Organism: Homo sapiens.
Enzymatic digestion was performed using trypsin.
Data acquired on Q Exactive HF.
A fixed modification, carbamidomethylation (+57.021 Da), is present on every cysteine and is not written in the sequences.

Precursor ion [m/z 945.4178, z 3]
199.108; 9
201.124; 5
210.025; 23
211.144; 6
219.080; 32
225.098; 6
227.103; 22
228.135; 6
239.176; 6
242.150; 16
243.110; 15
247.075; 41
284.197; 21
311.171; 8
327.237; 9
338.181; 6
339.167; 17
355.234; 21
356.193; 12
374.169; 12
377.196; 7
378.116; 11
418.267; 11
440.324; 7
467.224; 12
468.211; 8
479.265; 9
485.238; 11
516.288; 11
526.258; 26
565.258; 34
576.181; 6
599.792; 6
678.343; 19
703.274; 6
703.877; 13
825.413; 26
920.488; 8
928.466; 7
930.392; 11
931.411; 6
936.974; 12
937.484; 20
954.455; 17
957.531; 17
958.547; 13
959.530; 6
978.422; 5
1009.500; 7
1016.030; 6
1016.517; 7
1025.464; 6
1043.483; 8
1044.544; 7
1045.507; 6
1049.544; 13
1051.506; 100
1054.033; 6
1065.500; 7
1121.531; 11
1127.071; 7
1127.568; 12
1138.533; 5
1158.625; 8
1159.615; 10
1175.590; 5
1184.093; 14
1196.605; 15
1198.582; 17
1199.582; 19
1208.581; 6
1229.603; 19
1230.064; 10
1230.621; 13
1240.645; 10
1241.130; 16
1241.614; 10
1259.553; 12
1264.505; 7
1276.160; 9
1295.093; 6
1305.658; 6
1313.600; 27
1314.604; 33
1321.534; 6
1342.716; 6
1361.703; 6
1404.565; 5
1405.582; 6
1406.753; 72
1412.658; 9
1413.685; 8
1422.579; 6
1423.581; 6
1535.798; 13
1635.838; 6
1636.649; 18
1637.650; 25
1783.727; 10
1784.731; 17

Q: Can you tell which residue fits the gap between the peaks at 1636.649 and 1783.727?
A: The spacing comes out at 147.078. That corresponds to phenylalanine (F), residue mass 147.068.

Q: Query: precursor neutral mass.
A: 2833.232 Da, obtained as 3 × (m/z − 1.00728).

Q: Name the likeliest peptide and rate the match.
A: DMMSEIDRDGNGTVDFPEFLGMMAR
Est. probability: 0.99

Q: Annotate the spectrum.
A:
| m/z | ion |
|---|---|
| 219.080 | a2 |
| 247.075 | b2 |
| 374.169 | int FPE |
| 377.196 | y3 |
| 378.116 | b3 |
| 526.258 | y9(2+) |
| 565.258 | y5 |
| 576.181 | b5-H2O |
| 599.792 | y10(2+) |
| 678.343 | y6 |
| 703.274 | b13-NH3(2+) |
| 825.413 | y7 |
| 954.455 | y8 |
| 1051.506 | y9 |
| 1198.582 | y10 |
| 1199.582 | y10 isotope |
| 1264.505 | b11 |
| 1313.600 | y11 |
| 1314.604 | y11 isotope |
| 1404.565 | b13-H2O |
| 1636.649 | b15 |
| 1637.650 | b15 isotope |
| 1783.727 | b16 |
| 1784.731 | b16 isotope |

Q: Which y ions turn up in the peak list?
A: y3, y5, y6, y7, y8, y9, y10 and y11.

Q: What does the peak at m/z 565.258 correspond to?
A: The signal at m/z 565.258 is annotated y5: the last 5 residues (GMMAR), charge 1+.

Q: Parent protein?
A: Calmodulin-like protein 3 (CALML3, P27482), residues 51 to 75.